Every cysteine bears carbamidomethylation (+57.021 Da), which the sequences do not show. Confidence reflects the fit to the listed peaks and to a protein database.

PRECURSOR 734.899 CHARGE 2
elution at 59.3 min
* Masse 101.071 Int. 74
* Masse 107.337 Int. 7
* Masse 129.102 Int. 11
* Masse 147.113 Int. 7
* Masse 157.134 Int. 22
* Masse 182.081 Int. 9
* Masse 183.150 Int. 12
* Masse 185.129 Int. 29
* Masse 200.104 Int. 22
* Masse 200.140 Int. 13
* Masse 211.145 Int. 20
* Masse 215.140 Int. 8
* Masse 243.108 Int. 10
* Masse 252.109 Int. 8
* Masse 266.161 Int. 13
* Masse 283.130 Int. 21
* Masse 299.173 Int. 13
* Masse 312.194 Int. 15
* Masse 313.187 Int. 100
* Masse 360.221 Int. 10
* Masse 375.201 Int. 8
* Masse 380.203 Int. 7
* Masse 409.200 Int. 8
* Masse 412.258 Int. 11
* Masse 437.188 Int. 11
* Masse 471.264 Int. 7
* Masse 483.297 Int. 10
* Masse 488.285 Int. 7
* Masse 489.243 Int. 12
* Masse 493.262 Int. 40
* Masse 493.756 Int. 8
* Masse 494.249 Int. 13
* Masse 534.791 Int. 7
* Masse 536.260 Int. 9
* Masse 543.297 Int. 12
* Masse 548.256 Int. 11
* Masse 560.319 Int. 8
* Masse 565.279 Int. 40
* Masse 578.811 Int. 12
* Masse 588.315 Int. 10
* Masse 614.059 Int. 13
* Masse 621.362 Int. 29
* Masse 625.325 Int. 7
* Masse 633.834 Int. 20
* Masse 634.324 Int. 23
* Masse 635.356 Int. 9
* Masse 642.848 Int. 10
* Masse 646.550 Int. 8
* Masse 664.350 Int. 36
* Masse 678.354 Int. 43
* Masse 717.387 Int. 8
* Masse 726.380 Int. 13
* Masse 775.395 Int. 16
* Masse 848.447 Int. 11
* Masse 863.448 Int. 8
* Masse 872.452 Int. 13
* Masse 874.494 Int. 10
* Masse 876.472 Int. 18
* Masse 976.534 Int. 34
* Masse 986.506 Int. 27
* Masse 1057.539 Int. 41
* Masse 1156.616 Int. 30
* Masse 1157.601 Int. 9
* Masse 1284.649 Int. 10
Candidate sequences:
1. IAQVANNHKPLTY	secure, 99%
Calculated monoisotopic mass: 1467.7834 Da | Intensity explained: 71% | Cleavages seen: 10 of 12 | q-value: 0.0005 | Protein match: Small ribosomal subunit protein bS1m (MRP51, Q02950)
Annotated peaks: {"101.071": "immonium Q", "157.134": "a(2)", "182.081": "y(1)", "183.150": "internal PL-CO", "185.129": "b(2)", "200.104": "internal AQ", "211.145": "internal PL", "215.140": "internal LT", "252.109": "internal NH", "266.161": "internal HK", "283.130": "y(2)", "299.173": "internal AQV", "312.194": "internal PLT", "313.187": "b(3)", "380.203": "internal NHK", "412.258": "b(4)", "437.188": "internal ANNH", "483.297": "b(5)", "493.262": "y(4)", "493.756": "y(8)++", "494.249": "internal NNHK", "578.811": "y(10)++", "621.362": "y(5)", "633.834": "y(11)-H2O++", "634.324": "y(11)-NH3++", "635.356": "b(12)-H2O++", "642.848": "y(11)++", "678.354": "y(12)++", "726.380": "prec-NH3++", "848.447": "b(8)", "872.452": "y(7)", "976.534": "b(9)", "986.506": "y(8)", "1057.539": "y(9)", "1156.616": "y(10)", "1284.649": "y(11)"}

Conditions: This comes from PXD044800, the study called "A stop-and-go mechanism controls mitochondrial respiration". Organism of origin: Saccharomyces cerevisiae. The sample: material: mitochondria. The digesting enzyme was trypsin. Instrument of acquisition: Orbitrap Exploris 480.